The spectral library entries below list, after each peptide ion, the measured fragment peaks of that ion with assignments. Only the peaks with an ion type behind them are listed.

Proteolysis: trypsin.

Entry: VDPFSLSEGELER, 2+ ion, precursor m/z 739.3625
120.081 251 imm. F
175.119 180 y1
304.163 120 y2
314.151 158 internal PFS-H2O
332.160 316 internal PFS
603.310 408 y5
732.361 106 y6
819.391 830 y7
932.468 138 y8
1019.511 999 y9
Posterior probability: 0.99

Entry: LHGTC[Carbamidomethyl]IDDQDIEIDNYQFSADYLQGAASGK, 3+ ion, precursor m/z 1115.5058
230.078 115 internal DN
244.092 129 internal DQ
251.150 144 b2
278.113 100 internal NY
287.134 91 internal GAAS
291.166 269 y3
362.202 549 y4
490.260 797 y6
601.292 195 y7-NH3
618.318 129 y7
682.329 212 b6
731.399 128 y8
894.470 224 y9
1009.494 148 y10
1040.446 130 b9
1155.470 946 b10
1167.563 999 y12
1268.551 417 b11
1314.624 275 y13
1397.586 245 b12
Posterior probability: 0.99